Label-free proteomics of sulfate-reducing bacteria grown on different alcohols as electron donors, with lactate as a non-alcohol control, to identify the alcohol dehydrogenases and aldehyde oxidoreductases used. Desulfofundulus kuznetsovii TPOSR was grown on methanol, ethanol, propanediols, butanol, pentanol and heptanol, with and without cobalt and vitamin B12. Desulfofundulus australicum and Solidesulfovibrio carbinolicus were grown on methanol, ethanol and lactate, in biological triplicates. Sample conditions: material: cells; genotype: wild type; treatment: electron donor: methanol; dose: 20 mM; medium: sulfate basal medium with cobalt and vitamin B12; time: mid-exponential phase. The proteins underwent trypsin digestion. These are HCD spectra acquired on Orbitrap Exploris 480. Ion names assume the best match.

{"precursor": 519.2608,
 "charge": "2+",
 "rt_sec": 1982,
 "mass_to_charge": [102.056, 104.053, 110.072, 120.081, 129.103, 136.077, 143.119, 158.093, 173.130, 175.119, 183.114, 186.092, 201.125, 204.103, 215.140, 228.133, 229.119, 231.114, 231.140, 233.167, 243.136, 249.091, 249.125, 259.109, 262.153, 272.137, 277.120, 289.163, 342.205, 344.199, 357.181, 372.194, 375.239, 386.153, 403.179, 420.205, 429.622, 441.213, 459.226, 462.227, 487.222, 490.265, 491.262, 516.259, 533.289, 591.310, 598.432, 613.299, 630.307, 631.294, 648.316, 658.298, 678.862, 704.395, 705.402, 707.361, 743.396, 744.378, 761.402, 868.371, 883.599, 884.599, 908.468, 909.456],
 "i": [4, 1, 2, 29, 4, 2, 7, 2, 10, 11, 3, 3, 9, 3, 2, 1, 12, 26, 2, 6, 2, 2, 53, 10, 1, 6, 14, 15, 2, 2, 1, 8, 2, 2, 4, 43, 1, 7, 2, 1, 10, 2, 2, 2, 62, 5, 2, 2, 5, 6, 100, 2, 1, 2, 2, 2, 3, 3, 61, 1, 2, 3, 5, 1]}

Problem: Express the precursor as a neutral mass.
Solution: With 1.00728 as the proton mass, (m/z − 1.00728) × 2 = 1036.507 Da.

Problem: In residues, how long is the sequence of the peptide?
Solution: A total of 8 residues.

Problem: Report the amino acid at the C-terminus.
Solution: The residue is arginine (R).

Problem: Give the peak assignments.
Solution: {"a(1)": 102.06, "immonium M": 104.05, "immonium F": 120.08, "y(1)-NH3": 158.09, "y(1)": 175.12, "int. LD-CO": 201.13, "int. LD": 229.12, "a(2)": 249.13, "b(2)-H2O": 259.11, "y(2)-NH3": 272.14, "b(2)": 277.12, "y(2)": 289.16, "int. LDL": 342.21, "b(3)-H2O": 372.19, "y(3)-NH3": 403.18, "y(3)": 420.21, "b(4)-H2O": 487.22, "y(4)-NH3": 516.26, "y(4)": 533.29, "y(5)-H2O": 630.31, "y(5)-NH3": 631.29, "y(5)": 648.32, "y(6)-H2O": 743.40, "y(6)-NH3": 744.38, "y(6)": 761.40, "y(7)": 908.47}

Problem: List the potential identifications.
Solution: EFLDLMNR (confidence 0.99)

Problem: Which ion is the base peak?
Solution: At m/z 648.316: y(5), corresponding to the last 5 residues (DLMNR), charge 1+.

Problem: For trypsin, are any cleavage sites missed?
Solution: No, none.